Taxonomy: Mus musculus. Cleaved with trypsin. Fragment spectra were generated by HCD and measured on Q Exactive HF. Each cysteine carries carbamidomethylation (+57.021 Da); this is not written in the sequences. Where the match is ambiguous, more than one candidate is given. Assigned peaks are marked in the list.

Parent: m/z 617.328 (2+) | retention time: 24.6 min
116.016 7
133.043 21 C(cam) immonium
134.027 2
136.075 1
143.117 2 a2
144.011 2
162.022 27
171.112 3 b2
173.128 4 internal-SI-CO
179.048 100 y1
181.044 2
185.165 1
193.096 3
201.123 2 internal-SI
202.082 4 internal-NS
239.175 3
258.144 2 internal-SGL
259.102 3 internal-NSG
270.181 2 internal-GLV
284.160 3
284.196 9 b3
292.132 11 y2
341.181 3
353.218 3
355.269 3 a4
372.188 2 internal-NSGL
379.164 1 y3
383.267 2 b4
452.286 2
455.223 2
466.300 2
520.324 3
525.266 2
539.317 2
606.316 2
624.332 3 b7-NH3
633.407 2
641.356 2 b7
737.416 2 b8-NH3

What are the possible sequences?
LGLVNSGLTSIC
Match confidence: secure
Lower-ranked matches: none

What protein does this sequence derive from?
NACHT, LRR and PYD domains-containing protein 3 (Nlrp3, Q8R4B8), residues 886 to 897.

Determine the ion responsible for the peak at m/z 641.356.
The annotation at m/z 641.356 is b7, which stands for the first 7 residues (LGLVNSG), charge 1+.